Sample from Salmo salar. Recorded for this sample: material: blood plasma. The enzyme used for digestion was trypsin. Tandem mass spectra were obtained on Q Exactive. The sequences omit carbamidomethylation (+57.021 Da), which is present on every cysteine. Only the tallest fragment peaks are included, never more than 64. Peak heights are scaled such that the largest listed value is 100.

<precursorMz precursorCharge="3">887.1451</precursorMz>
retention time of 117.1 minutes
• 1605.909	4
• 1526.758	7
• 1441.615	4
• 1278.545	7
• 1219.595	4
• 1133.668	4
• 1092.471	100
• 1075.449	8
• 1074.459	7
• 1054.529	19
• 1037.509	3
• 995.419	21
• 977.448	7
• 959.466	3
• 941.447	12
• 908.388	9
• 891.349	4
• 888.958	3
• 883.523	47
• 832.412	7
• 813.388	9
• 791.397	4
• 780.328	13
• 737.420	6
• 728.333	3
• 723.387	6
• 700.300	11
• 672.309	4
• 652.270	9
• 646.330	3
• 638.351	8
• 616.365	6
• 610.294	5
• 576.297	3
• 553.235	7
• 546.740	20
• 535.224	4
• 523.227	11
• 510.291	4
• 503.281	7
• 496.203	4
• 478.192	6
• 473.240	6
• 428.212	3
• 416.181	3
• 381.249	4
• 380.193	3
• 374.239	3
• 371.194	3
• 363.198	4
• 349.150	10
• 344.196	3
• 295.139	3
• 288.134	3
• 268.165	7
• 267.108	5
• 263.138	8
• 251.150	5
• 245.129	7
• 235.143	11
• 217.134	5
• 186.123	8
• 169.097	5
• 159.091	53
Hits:
1. NVDSHFIQLPFVEHLPAVIEQVK: 0.99
Elemental formula: C124H191N31O34; Calculated monoisotopic mass: 2658.4170 Da; Backbone bonds with an ion: 13 of 22; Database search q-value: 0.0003; Protein match: Apolipoprotein B-100 (LOC106571178, A0A1S3M854); Position in protein: 2020-2042; Taxon: Salmo salar; Precursor neutral mass: 2658.413 Da; Order not shown by the fragments: N1-S4, F11-E13, P16-V18, Q21-K23
Fragment matches:
• 1605.909	4 (y14)
• 1526.758	7 (b13)
• 1441.615	4 (?)
• 1278.545	7 (?)
• 1219.595	4 (?)
• 1133.668	4 (y10)
• 1092.471	100 (?)
• 1075.449	8 (?)
• 1074.459	7 (?)
• 1054.529	19 (b9)
• 1037.509	3 (b9-NH3)
• 995.419	21 (?)
• 977.448	7 (?)
• 959.466	3 (?)
• 941.447	12 (b8)
• 908.388	9 (?)
• 891.349	4 (?)
• 888.958	3 (b15^2)
• 883.523	47 (y8)
• 832.412	7 (b14^2)
• 813.388	9 (b7)
• 791.397	4 (?)
• 780.328	13 (?)
• 737.420	6 (?)
• 728.333	3 (?)
• 723.387	6 (?)
• 700.300	11 (b6)
• 672.309	4 (a6)
• 652.270	9 (?)
• 646.330	3 (?)
• 638.351	8 (int. PAVIEQ)
• 616.365	6 (y5)
• 610.294	5 (int. PFVEH)
• 576.297	3 (b10^2)
• 553.235	7 (b5)
• 546.740	20 (?)
• 535.224	4 (b5-H2O)
• 523.227	11 (?)
• 510.291	4 (int. PAVIE)
• 503.281	7 (y4)
• 496.203	4 (?)
• 478.192	6 (?)
• 473.240	6 (int. PFVE)
• 428.212	3 (?)
• 416.181	3 (b4)
• 381.249	4 (int. LPAV)
• 380.193	3 (int. EHL)
• 374.239	3 (y3)
• 371.194	3 (int. IEQ)
• 363.198	4 (?)
• 349.150	10 (?)
• 344.196	3 (int. PFV)
• 295.139	3 (?)
• 288.134	3 (?)
• 268.165	7 (int. PAV)
• 267.108	5 (?)
• 263.138	8 (?)
• 251.150	5 (?)
• 245.129	7 (?)
• 235.143	11 (?)
• 217.134	5 (?)
• 186.123	8 (a2)
• 169.097	5 (?)
• 159.091	53 (?)
Probably co-isolated: YVLGEQTWIEYWPSQQECTSR [z=3] - b2 263.138, y3 363.198, y4 523.227, y5 652.270, y6 780.328, b7 791.397, y7 908.388, y8 995.419, y9 1092.471, b10 1219.595, y10 1278.545, y11 1441.615